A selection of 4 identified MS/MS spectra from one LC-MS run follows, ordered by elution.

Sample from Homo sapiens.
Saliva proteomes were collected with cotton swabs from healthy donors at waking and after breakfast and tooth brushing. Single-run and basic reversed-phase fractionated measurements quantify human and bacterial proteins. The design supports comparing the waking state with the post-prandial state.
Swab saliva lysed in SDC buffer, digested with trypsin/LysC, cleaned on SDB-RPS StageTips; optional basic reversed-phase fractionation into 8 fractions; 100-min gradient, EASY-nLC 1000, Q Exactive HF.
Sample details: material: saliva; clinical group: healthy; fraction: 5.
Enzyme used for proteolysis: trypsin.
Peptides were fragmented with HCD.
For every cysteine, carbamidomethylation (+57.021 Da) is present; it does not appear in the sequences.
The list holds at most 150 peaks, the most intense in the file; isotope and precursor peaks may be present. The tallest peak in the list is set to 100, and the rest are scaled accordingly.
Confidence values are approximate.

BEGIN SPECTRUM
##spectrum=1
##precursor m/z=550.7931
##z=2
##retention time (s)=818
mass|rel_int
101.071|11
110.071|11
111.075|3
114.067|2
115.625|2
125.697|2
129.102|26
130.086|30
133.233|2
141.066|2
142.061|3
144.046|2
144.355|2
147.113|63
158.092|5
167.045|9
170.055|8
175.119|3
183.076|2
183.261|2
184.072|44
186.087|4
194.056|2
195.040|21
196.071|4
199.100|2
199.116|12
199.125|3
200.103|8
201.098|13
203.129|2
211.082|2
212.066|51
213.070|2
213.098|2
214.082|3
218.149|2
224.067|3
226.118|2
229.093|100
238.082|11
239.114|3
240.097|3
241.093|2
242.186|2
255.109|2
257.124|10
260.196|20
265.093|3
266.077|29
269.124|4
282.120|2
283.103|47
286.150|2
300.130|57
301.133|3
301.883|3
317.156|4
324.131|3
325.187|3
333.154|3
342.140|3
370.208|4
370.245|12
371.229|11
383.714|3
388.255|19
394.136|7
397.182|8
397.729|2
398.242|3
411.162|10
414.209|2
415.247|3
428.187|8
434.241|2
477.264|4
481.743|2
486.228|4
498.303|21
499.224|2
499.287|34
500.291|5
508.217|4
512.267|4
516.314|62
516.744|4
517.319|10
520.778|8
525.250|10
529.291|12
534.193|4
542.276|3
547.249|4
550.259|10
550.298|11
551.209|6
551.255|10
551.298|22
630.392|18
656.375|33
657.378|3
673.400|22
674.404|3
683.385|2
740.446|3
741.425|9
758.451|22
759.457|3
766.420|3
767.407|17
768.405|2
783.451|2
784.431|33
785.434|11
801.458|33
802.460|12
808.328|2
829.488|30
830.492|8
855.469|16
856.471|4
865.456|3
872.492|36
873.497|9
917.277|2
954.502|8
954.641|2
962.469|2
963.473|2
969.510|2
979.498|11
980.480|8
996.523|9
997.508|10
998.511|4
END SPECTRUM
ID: NNAQR(cit)QQIK (prob. 0.99)
Ion assignments: y1 +K 147.113 | y2 +I 260.196 | y3 +Q 388.255 | y4 +Q 516.314 | y5 +R(cit) 673.400 | y6 +Q 801.458 | y7 +A 872.492 | b2 +NN 229.093 | b3 +A 300.130 | b4 +Q 428.187 | y1-H2O 129.102 | y1-NH3 130.086 | y2-H2O 242.186 | y3-H2O 370.245 | y3-NH3 371.229 | y4-H2O 498.303 | y4-NH3 499.287 | y5-NH3 656.375 | y6-NH3 784.431 | y7-NH3 855.469 | y8-NH3 969.510 | b2-H2O 211.082 | b2-NH3 212.066 | b3-H2O 282.120 | b3-NH3 283.103 | b4-NH3 411.162 | a2 201.098 | precursor-NH3 2+ 542.276 | int NA-CO 158.092 | int NA 186.087 | int AQ 200.103 | int QQ 257.124 | int QR(cit) 286.150 | int QQI 370.208 | int QR(cit)Q 414.209 | imm. Q 101.071 | b2-NH3 isotope 213.070 | b3 isotope 301.133 | y4-NH3 isotope 500.291 | y4 isotope 517.319 | y5-NH3 isotope 657.378 | y5 isotope 674.404 | y6-NH3 isotope 785.434 | y6 isotope 802.460 | y7-NH3 isotope 856.471 | y7 isotope 873.497

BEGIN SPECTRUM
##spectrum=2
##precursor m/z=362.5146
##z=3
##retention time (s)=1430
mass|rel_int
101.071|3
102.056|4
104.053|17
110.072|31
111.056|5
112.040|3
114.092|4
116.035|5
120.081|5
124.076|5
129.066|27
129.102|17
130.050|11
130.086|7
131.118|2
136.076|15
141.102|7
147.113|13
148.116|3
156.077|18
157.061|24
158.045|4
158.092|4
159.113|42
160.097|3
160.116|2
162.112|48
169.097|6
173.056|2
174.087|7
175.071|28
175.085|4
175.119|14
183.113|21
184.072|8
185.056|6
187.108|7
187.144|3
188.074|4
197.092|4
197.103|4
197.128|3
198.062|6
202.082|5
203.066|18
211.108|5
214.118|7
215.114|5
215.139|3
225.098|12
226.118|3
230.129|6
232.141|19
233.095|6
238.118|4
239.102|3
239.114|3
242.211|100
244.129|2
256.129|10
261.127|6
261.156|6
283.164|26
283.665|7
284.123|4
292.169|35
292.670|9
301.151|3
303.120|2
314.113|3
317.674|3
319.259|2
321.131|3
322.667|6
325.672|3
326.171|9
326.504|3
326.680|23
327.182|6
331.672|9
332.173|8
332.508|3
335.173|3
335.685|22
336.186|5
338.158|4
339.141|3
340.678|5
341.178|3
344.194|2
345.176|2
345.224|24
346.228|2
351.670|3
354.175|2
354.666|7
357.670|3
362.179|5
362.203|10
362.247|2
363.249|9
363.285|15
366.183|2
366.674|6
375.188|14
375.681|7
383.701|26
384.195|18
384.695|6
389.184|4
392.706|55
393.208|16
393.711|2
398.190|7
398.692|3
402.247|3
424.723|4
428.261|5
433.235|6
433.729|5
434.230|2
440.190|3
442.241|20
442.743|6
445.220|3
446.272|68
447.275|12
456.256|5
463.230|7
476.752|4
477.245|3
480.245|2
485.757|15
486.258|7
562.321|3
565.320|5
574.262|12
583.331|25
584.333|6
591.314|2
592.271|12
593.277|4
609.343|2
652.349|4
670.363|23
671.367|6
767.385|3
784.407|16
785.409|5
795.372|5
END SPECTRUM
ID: N(deam)SVNSHTIGR (prob. 0.99)
Ion assignments: y1 +R 175.119 | y2 +G 232.141 | y3 +I 345.224 | y4 +T 446.272 | y5 +H 583.331 | y5 2+ 292.169 | y6 +S 670.363 | y6 2+ 335.685 | y7 +N 784.407 | y7 2+ 392.706 | y8 2+ +V 442.241 | y9 2+ +S 485.757 | b2 +N(deam)S 203.066 | y1-NH3 158.092 | y2-NH3 215.114 | y4-H2O 428.261 | y5-H2O 565.320 | y5-H2O 2+ 283.164 | y6-H2O 652.349 | y6-H2O 2+ 326.680 | y7-NH3 767.385 | y7-H2O 2+ 383.701 | y7-NH3 2+ 384.195 | y8-H2O 2+ 433.235 | y8-NH3 2+ 433.729 | y9-H2O 2+ 476.752 | y9-NH3 2+ 477.245 | b2-H2O 185.056 | b3-H2O 284.123 | a2 175.071 | int SV-CO 159.113 | int SV-H2O 169.097 | int NS-CO 174.087 | int NS-H2O 184.072 | int SV 187.108 | int TI-CO 187.144 | int SH-CO 197.103 | int TI-H2O 197.128 | int NS 202.082 | int VN 214.118 | int TI 215.139 | int SH 225.098 | int HT 239.114 | int SVN 301.151 | int NSH-H2O 321.131 | int NSH 339.141 | int NSHT 440.190 | imm. H 110.072 | int SV-CO isotope 160.116 | y5-H2O 2+ isotope 283.665 | y5 2+ isotope 292.670 | y6-H2O 2+ isotope 327.182 | y6 2+ isotope 336.186 | y3 isotope 346.228 | y7-NH3 2+ isotope 384.695 | y7 2+ isotope 393.208 | y7 2+ 2nd isotope 393.711 | y8-NH3 2+ isotope 434.230 | y8 2+ isotope 442.743 | y4 isotope 447.275 | y9 2+ isotope 486.258 | y5 isotope 584.333 | y6 isotope 671.367 | y7 isotope 785.409

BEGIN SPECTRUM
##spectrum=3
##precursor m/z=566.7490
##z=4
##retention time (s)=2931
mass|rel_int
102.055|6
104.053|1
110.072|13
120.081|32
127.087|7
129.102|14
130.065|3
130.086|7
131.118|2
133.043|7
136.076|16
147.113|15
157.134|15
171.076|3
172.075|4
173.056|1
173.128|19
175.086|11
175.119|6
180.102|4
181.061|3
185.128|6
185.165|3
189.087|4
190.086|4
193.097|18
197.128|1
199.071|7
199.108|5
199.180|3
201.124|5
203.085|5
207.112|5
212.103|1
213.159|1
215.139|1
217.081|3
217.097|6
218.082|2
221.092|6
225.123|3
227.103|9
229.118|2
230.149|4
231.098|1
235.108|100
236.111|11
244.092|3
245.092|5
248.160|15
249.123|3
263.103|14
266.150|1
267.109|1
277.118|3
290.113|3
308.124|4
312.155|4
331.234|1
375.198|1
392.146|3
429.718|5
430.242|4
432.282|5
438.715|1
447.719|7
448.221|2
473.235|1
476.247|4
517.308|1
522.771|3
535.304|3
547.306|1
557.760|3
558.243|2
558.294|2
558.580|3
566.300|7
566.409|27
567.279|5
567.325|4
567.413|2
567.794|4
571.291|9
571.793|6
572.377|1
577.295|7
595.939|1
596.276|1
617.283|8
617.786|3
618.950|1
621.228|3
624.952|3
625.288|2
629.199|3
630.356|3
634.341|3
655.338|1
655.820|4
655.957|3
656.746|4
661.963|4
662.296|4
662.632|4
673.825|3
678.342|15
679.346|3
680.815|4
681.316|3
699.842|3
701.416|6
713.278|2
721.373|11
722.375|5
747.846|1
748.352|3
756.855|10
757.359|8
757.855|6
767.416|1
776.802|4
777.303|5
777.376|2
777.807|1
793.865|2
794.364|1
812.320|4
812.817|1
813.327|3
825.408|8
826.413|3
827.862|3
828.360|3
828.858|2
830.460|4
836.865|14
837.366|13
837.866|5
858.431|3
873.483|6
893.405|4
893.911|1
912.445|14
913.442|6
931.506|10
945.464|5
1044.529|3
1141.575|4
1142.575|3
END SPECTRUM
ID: DFESLCSDHEVSHSSDAITK (prob. 0.99)
Ion assignments: y1 +K 147.113 | y2 +T 248.160 | y4 +AI 432.282 | y5 +D 547.306 | y6 +S 634.341 | y7 +S 721.373 | y8 +H 858.431 | y8 2+ 429.718 | y9 +S 945.464 | y9 2+ 473.235 | y10 +V 1044.529 | y10 2+ 522.771 | y12 2+ +HE 655.820 | y14 2+ +SD 756.855 | y15 2+ +C 836.865 | y15 3+ 558.243 | y16 2+ +L 893.405 | y16 3+ 595.939 | y17 3+ +S 624.952 | b2 +DF 263.103 | b3 +E 392.146 | y1-H2O 129.102 | y1-NH3 130.086 | y2-H2O 230.149 | y14-H2O 2+ 747.846 | y15-H2O 2+ 827.862 | b2-H2O 245.092 | a2 235.108 | int AI-CO 157.134 | int SL-CO 173.128 | int AI 185.128 | int ES-CO 189.087 | int IT-H2O 197.128 | int ES-H2O 199.071 | int SL 201.124 | int IT 215.139 | int ES 217.081 | int EV 229.118 | int FE-CO 249.123 | int HE 267.109 | int FE 277.118 | imm. E 102.055 | imm. H 110.072 | imm. F 120.081 | imm. C(cam) 133.043 | a2 isotope 236.111 | y15 3+ isotope 558.580 | y16 3+ isotope 596.276 | y17 3+ isotope 625.288 | y7 isotope 722.375 | y14 2+ isotope 757.359 | y14 2+ 2nd isotope 757.855 | y15-H2O 2+ isotope 828.360 | y15-H2O 2+ 2nd isotope 828.858 | y15 2+ isotope 837.366 | y15 2+ 2nd isotope 837.866 | y16 2+ isotope 893.911

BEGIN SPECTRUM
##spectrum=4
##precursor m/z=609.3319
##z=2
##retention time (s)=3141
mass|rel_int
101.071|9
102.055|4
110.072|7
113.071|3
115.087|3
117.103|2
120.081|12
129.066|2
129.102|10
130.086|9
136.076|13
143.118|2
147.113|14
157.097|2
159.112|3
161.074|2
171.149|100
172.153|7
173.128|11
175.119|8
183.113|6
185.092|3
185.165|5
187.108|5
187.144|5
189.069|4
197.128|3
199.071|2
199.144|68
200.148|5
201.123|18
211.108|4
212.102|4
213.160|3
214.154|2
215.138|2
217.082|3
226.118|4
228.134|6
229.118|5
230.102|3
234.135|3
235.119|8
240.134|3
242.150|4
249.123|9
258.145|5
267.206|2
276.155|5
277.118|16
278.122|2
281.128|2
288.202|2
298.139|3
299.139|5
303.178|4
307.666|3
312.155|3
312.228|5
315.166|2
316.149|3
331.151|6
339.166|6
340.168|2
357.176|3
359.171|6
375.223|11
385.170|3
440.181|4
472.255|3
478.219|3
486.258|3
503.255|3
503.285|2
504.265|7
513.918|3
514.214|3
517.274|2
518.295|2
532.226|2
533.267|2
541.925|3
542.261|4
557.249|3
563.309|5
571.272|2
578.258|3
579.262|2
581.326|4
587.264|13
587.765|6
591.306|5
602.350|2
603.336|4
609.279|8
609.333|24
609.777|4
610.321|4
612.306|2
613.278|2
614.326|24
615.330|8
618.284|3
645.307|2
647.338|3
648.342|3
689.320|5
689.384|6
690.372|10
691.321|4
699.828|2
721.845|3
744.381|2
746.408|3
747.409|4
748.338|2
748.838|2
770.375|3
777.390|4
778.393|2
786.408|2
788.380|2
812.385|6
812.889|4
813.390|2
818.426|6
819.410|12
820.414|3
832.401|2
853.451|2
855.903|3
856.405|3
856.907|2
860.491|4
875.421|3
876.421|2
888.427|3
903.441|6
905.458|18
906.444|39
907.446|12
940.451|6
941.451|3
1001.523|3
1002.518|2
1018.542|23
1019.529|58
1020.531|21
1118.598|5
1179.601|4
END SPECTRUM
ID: VVLSESVQ(deam)VEK (prob. 0.99)
Ion assignments: y1 +K 147.113 | y2 +E 276.155 | y3 +V 375.223 | y4 +Q(deam) 504.265 | y5 +V 603.336 | y6 +S 690.372 | y7 +E 819.410 | y8 +S 906.444 | y9 +L 1019.529 | y10 +V 1118.598 | b2 +VV 199.144 | b3 +L 312.228 | y1-H2O 129.102 | y1-NH3 130.086 | y2-H2O 258.145 | y4-H2O 486.258 | y8-H2O 888.427 | y9-H2O 1001.523 | a2 171.149 | precursor 2+ 609.333 | int SV-CO 159.112 | int LS-CO 173.128 | int LS-H2O 183.113 | int VL-CO 185.165 | int SV 187.108 | int SE-H2O 199.071 | int LS 201.123 | int VL 213.160 | int SE 217.082 | int VQ(deam) 229.118 | int ESV-H2O 298.139 | int ESV 316.149 | imm. E 102.055 | a2 isotope 172.153 | b2 isotope 200.148 | y7 isotope 820.414 | y8 isotope 907.446 | y9-H2O isotope 1002.518 | y9 isotope 1020.531